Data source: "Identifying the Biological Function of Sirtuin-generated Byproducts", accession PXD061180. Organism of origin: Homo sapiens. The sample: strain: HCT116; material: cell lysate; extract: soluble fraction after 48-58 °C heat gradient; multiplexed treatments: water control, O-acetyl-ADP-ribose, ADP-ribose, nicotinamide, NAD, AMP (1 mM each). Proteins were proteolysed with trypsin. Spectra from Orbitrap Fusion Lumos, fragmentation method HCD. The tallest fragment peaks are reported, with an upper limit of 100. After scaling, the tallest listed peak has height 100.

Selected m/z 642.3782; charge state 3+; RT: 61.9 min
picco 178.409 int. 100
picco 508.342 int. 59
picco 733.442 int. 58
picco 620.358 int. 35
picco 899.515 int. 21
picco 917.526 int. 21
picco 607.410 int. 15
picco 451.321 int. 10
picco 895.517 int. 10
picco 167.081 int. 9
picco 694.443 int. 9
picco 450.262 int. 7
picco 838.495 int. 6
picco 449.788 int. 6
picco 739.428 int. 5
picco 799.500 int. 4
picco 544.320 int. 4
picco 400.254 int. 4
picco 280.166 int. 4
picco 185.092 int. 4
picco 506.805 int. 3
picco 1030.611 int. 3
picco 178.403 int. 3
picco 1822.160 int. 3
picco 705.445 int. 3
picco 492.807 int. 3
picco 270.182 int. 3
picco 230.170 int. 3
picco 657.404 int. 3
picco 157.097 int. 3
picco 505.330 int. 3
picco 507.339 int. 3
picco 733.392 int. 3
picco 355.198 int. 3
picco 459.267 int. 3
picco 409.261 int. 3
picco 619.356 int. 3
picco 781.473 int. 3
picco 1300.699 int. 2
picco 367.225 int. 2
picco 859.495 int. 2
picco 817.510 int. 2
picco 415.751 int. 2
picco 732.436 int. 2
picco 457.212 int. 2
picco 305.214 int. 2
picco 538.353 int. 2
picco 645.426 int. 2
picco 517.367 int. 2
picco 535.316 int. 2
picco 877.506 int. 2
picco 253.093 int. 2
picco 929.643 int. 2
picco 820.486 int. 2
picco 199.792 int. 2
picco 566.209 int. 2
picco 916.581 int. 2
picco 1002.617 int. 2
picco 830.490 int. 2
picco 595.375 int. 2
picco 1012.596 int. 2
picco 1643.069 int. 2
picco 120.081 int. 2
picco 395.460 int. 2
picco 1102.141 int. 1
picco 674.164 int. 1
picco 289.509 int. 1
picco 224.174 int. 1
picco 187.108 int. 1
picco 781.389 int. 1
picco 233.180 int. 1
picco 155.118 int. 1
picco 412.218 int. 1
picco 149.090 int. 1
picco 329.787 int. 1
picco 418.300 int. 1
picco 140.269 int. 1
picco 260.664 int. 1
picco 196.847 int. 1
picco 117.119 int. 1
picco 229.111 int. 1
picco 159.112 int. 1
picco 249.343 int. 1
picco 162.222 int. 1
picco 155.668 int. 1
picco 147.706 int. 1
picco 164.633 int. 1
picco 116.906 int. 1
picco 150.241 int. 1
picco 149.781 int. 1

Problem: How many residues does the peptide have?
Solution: The peptide is 14 residues long.

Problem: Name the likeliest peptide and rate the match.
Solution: (+304.21)-SLDLPSIGGSSVGK(+304.21), probability 99%

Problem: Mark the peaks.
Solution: 451.321 y1; 508.342 y2; 607.410 y3; 694.443 y4; 781.473 y5; 838.495 y6; 895.517 y7; 505.330 b2; 620.358 b3; 733.442 b4; 830.490 b5; 917.526 b6; 1030.611 b7; 820.486 y6-H2O; 877.506 y7-H2O; 899.515 b6-H2O; 1012.596 b7-H2O; 1300.699 b11-H2O; 705.445 a4; 1002.617 a7; 157.097 int(VG); 159.112 int(SV-CO); 167.081 int(PS-H2O); 185.092 int(PS); 187.108 int(SV); 355.198 int(PSIG); 412.218 int(PSIGG); 305.214 whole tag

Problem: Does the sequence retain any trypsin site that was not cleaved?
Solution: None present.

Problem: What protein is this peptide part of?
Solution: Synergin gamma (SYNRG, Q9UMZ2), residues 812 to 825.